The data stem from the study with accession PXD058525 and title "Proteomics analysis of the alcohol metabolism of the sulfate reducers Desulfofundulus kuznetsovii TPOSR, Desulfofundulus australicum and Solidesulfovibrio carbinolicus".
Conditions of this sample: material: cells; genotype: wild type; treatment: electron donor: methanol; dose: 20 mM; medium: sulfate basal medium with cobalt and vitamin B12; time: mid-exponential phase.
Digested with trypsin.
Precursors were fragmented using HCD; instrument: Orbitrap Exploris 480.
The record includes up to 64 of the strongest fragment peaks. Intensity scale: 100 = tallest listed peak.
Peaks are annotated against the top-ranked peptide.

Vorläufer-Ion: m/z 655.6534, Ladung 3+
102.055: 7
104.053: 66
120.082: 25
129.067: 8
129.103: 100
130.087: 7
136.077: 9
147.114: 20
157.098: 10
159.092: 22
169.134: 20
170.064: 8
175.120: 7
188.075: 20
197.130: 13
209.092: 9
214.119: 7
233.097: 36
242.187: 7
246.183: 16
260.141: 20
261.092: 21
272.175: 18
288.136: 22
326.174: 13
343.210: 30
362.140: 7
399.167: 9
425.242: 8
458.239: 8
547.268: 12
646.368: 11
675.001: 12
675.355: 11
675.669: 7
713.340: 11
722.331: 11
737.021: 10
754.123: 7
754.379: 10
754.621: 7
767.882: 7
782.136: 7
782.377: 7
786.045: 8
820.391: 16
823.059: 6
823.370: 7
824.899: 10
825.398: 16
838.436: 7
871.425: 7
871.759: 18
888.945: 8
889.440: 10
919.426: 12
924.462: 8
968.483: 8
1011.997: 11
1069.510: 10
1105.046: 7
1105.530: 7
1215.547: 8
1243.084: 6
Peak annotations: y1 = 147.11 | y2 = 246.18 | y7 = 838.44 | y10 = 1215.55 | y12^2 = 722.33 | y14^2 = 820.39 | y14^3 = 547.27 | b3 = 326.17 | y1-H2O = 129.10 | y1-NH3 = 130.09 | b2-H2O = 209.09 | a1 = 102.06 | int VPVE = 425.24 | imm(M) = 104.05 | imm(Y) = 136.08
Top hit: EPVPVEVMDMYGEKDVK, 90%
Modified residues: none | Formula: C86H137N19O29S2 | Theoretical neutral mass: 1963.9271 Da | Precursor error: +5.7 ppm | Matched intensity: 35% | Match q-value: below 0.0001 | Source protein: Malate dehydrogenase (C3Y92_04735, A0A4P6HIF0) | Position in protein: 355-371 | Order taken from the database: E1-V3, P4-V5, E6-V7, M8-M10, Y11-D15